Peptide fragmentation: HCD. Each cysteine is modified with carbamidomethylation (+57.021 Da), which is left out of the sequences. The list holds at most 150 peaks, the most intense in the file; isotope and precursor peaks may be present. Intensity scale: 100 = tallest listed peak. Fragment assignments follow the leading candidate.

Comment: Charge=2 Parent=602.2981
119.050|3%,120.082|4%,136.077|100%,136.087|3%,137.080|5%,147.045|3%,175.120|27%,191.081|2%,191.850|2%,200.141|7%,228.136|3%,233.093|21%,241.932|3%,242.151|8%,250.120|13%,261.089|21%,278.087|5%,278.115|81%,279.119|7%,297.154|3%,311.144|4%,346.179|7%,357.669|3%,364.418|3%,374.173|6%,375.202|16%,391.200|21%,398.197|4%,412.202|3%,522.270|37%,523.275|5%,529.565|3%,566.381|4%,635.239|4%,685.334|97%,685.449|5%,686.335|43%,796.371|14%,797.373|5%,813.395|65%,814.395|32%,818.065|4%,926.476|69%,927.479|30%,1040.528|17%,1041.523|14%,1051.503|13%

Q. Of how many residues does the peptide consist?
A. 9 residues.

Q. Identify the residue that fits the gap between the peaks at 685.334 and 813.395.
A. The interval measures 128.061 and matches glutamine (Q), residue mass 128.059.

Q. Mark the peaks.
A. 120.082 [imm. F], 136.077 [imm. Y], 137.080 [imm. Y isotope], 175.120 [y1], 200.141 [NL-28 internal], 228.136 [NL internal], 242.151 [LQ internal], 250.120 [a2], 261.089 [b2-17], 278.115 [b2], 279.119 [b2 isotope], 374.173 [b3-17], 375.202 [y3], 391.200 [b3], 398.197 [y6-18^2+], 522.270 [y4], 523.275 [y4 isotope], 685.334 [y5], 686.335 [y5 isotope], 796.371 [y6-17], 797.373 [y6-17 isotope], 813.395 [y6], 814.395 [y6 isotope], 926.476 [y7], 927.479 [y7 isotope], 1040.528 [y8], 1041.523 [y8 isotope]

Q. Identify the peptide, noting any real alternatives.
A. YNLQYFAER, probability 99%

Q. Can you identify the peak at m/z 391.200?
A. The ion b3 gives the peak at m/z 391.200; it corresponds to the first 3 residues (YNL), charge 1+.

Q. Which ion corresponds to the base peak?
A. The peak at m/z 136.077 comes from imm. Y, that is, the immonium ion of tyrosine.

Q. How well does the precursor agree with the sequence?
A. The calculated m/z equals 602.2933; accordingly, the error equals +8.0 ppm.

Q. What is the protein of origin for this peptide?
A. ELMO domain-containing protein 1 (ELMOD1, Q8N336), residues 182 to 190.